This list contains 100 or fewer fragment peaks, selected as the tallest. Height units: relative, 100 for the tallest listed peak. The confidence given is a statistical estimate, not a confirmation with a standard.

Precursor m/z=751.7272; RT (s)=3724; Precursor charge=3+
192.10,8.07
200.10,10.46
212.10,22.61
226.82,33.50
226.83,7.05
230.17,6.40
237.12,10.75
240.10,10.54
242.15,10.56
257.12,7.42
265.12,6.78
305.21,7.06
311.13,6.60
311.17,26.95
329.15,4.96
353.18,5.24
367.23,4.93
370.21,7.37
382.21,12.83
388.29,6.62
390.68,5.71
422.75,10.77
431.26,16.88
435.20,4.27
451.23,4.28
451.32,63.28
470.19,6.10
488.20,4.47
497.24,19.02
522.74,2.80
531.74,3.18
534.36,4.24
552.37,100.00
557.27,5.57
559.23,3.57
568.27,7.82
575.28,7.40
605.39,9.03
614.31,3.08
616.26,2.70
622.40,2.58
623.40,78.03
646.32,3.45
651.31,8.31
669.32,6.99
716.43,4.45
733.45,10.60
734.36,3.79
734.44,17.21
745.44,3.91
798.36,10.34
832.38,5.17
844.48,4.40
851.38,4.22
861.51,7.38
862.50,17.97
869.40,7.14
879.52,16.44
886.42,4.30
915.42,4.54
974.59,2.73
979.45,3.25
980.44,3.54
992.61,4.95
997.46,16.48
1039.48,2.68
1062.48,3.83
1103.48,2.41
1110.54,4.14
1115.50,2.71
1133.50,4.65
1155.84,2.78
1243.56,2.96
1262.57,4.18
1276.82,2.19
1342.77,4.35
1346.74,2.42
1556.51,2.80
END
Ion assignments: 200.10 = internal-AQ | 212.10 = internal-PN | 237.12 = a2 | 242.15 = internal-QI | 257.12 = internal-QQ | 265.12 = b2 | 305.21 = cleaved tag | 311.13 = internal-EAQ-H2O | 311.17 = internal-PNV | 329.15 = internal-EAQ | 367.23 = y4-H2O^2 | 370.21 = internal-QIQ | 382.21 = internal-PNVA | 431.26 = y5-H2O^2 | 451.32 = y1 | 497.24 = internal-PNVAD | 534.36 = y2-H2O | 552.37 = y2 | 557.27 = b5-H2O | 568.27 = internal-PNVADA | 575.28 = b5 | 605.39 = y3-H2O | 623.40 = y3 | 646.32 = b6 | 733.45 = y4-H2O | 734.44 = y4-NH3 | 832.38 = b8 | 861.51 = y5-H2O | 862.50 = y5-NH3 | 879.52 = y5 | 915.42 = b9-H2O | 974.59 = y6-H2O | 992.61 = y6 | 1062.48 = b10 | 1115.50 = b11-H2O | 1133.50 = b11 | 1243.56 = b12-H2O
Plausible peptides:
  YTPNVADATEAQIQQATK[TMTpro], confident, 99%
Elemental formula: C91[13C]7H158N24[15N]2O34
Calculated monoisotopic mass: 2252.1609 Da
Mass error: -0.5 ppm
Bond coverage: 11 of 17
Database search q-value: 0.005
Neutral mass: 2252.160 Da

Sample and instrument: The peptides come from proteins digested with trypsin. Tandem mass spectra were obtained on Orbitrap Fusion Lumos.